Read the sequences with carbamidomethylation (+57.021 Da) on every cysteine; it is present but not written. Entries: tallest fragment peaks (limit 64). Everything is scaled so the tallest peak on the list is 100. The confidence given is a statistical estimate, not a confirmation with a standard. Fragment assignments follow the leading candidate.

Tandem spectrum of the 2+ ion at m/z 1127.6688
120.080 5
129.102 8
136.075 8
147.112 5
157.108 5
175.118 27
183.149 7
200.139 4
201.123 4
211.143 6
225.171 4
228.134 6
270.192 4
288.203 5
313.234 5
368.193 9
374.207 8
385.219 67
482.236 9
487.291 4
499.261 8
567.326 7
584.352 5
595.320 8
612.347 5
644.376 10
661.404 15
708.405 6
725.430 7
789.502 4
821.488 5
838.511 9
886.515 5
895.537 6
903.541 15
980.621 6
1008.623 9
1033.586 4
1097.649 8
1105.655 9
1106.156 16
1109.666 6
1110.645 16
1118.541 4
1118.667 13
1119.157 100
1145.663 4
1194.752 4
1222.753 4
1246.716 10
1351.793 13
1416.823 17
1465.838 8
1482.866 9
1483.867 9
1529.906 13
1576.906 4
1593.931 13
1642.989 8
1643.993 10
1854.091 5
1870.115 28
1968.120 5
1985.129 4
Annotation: precursor-17^2+ 1119.157, b3 385.219, y16 1870.115, y1 175.118, y12 1416.823, y7 903.541, y5 661.404, b14 1593.931, b12 1351.793, precursor-18^2+ 1118.667, y13 1529.906, y5-17 644.376, y14 13C 1643.993, y10 1246.716, b7 838.511, b9 1008.623, b3-17 368.193, b4-17 482.236, y14 1642.989, b13 1465.838, imm Y 136.075, b4 499.261, b5-17 595.320, int. PLY 374.207, b6 725.430, int. PL-28 183.149, a9 980.621, b6-17 708.405, int. PL 211.143, b10 1109.666, b8 895.537, int. NI 228.134, y7-17 886.515, b5 612.347, a5 584.352, y1-18 157.108, y2 288.203, y17-17 1968.120, b7-17 821.488, y9 1145.663, y6 789.502, b11 1222.753, b14-17 1576.906, int. NI-28 200.139, int. PLYL 487.291, b2 270.192, a11 1194.752, y17 1985.129
Interpretation: RLDNIILGITLENKPLYLR
P(correct): 0.99
Runners-up: none close
Modifications: none | Chemical formula: C103H176N28O28 | Calculated monoisotopic mass: 2253.3209 Da | Mass error: +1.0 ppm | Explained intensity: 82% | Bond coverage: 15 of 18

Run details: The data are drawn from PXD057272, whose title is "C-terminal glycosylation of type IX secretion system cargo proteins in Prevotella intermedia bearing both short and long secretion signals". Organism of origin: Prevotella intermedia ATCC 25611 = DSM 20706. The sample: strain: ATCC 25611; medium: brain-heart infusion and tryptic soy broth with hemin, vitamin K and cysteine; time: 24 h growth. Peptides were produced with trypsin as the protease. Instrument used: Orbitrap Fusion Lumos.